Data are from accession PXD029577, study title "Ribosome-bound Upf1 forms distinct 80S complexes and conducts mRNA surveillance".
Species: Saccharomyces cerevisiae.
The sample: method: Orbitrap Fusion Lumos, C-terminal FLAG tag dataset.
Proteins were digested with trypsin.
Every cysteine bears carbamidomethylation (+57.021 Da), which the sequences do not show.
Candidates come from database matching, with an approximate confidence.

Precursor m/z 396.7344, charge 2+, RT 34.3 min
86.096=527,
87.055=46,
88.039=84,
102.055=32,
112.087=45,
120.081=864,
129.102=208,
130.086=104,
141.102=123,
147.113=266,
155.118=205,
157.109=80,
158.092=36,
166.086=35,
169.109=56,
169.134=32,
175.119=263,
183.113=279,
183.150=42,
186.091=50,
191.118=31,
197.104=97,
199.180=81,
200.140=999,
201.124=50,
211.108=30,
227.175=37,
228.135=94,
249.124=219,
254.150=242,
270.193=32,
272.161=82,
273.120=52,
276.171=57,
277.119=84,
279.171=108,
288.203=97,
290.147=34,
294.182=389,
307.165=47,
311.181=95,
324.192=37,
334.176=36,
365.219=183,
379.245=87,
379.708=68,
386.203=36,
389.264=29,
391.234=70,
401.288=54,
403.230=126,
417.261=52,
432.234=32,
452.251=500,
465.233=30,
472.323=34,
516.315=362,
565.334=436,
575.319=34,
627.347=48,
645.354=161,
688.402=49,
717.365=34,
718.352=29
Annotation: {"147.113": "y1 +K", "294.182": "y2 +F", "365.219": "y3 +A", "452.251": "y4 +S", "565.334": "y5 +I", "228.135": "b2 +NI", "129.102": "y1-H2O", "130.086": "y1-NH3", "276.171": "y2-H2O", "211.108": "b2-NH3", "324.192": "b3-NH3", "87.055": "a1", "200.140": "a2", "183.113": "internal IS-H2O", "199.180": "internal II-CO", "201.124": "internal IS", "227.175": "internal II", "254.150": "internal ISA-H2O", "272.161": "internal ISA", "86.096": "imm. L/I", "120.081": "imm. F"}
Sequence: NIISAFK
Confidence: 50%
Competing matches: NILSAFK (prob. 50%)
Precursor neutral mass: 791.454 Da